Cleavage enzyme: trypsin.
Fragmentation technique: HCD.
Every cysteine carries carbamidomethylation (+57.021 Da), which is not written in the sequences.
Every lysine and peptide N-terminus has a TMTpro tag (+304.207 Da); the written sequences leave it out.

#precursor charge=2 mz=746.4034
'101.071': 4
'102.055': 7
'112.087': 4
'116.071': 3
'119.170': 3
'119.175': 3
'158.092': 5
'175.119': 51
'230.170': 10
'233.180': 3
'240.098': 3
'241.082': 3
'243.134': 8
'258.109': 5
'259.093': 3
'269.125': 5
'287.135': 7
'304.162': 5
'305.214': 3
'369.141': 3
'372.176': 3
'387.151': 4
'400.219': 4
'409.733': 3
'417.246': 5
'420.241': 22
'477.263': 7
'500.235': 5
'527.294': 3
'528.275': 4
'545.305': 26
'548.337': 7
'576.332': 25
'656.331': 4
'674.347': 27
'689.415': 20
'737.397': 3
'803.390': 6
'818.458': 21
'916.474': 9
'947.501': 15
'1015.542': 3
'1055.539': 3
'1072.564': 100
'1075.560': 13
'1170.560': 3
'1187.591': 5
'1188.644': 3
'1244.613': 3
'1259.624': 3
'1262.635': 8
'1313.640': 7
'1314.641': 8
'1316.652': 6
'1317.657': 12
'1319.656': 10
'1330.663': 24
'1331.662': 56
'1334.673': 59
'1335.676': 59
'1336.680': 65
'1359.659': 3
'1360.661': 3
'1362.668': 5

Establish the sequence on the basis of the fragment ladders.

For the precursor at m/z 746.4034 in charge state 2+, the neutral mass is 1490.792 Da.

y series, read from the C-terminus, beginning at water plus a proton (19.018):
y1 175.119: +156.101 = R
y2 304.162: +129.043 = E
y3 417.246: +113.084 = L/I
y4 545.305: +128.059 = Q
y5 674.347: +129.042 = E
y6 803.390: +129.043 = E
y7 916.474: +113.084 = L/I
y8 1015.542: +99.068 = V
y9 1072.564: +57.022 = G
What is left from the last y ion to MH+: 419.24 = D with the terminal +304.21

Starting from a proton (1.007), the b series reads from the N-terminus:
b1 420.241: +419.234 = D with the terminal +304.21
b2 477.263: +57.022 = G
b3 576.332: +99.069 = V
b4 689.415: +113.083 = L/I
b5 818.458: +129.043 = E
b6 947.501: +129.043 = E
b7 1075.560: +128.059 = Q
b8 1188.644: +113.084 = L/I
MH+ - H2O - last b ion: 285.14 = tentatively E + R, or V + W, order unknown

Matched peptide: DGVLEEQIER. Calculated mass: 1490.790 Da. Caveat: nothing in these steps tells L from I.

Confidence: 99%
Assignments: 175.119: y1+, 304.162: y2+, 417.246: y3+, 545.305: y4+, 674.347: y5+, 803.390: y6+, 916.474: y7+, 1015.542: y8+, 1072.564: y9+, 420.241: b1+, 477.263: b2+, 576.332: b3+, 689.415: b4+, 818.458: b5+, 947.501: b6+, 1075.560: b7+, 1188.644: b8+, 158.092: y1-NH3+, 287.135: y2-NH3+, 400.219: y3-NH3+, 527.294: y4-H2O+, 528.275: y4-NH3+, 656.331: y5-H2O+, 1055.539: y9-NH3+, 548.337: a3+, 737.397: precursor-H2O++, 240.098: int EQ-H2O, 241.082: int EE-H2O, 243.134: int LE, 258.109: int EQ, 259.093: int EE, 369.141: int EEQ-H2O, 372.176: int LEE, 387.151: int EEQ, 500.235: int LEEQ, 101.071: imm Q, 102.055: imm E, 112.087: imm R-NH3, 305.214: cleaved tag